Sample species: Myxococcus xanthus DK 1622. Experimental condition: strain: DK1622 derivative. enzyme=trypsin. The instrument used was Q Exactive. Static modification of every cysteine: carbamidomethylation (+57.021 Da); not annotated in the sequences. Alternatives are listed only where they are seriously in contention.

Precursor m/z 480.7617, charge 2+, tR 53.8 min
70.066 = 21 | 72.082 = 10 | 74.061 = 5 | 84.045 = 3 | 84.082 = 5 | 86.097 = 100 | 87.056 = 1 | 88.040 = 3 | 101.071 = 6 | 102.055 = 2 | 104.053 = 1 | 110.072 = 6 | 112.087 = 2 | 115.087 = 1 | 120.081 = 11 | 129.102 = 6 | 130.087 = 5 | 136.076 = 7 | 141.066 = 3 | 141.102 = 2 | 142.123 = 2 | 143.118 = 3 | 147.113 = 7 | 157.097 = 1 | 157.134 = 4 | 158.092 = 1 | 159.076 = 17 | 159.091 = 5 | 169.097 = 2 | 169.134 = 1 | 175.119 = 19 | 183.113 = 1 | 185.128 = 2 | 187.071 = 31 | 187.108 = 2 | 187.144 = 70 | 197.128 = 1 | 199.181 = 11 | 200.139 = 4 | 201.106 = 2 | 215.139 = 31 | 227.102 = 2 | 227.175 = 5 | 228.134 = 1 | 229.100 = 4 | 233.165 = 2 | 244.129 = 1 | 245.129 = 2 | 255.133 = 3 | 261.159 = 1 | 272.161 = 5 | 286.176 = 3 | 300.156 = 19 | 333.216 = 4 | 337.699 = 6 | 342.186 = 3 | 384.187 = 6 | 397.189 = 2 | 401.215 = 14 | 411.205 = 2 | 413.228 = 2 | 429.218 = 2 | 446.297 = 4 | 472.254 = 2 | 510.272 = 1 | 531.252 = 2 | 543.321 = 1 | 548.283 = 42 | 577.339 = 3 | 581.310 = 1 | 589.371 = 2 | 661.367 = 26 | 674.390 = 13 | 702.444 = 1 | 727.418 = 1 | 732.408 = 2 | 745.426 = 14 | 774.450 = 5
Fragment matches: y1 (175.119) | y3 (401.215) | y4 (548.283) | y5 (661.367) | y6 (774.450) | b2 (187.071) | b3 (300.156) | y1-NH3 (158.092) | y3-NH3 (384.187) | y4-NH3 (531.252) | a1 (88.040) | a2 (159.076) | a3 (272.161) | int AL-CO (157.134) | int AL (185.128) | int LI-CO (199.181) | int PE (227.102) | int LI (227.175) | int IF-CO (233.165) | int FP (245.129) | int IF (261.159) | P immonium (70.066) | E-H2O immonium (84.045) | L/I immonium (86.097) | E immonium (102.055) | R-NH3 immonium (112.087) | F immonium (120.081)
Best match: DALIFPER
Conf.: low
Also possible: DALLFPER, low
I/L variants: identical fragment masses.
Likely interfering peptide: TLAPMLSVK [z=2] - y1 (147.113) | b2 (215.139) | b3 (286.176) | y4 (446.297) | y5 (577.339) | y6 (674.390) | y7 (745.426)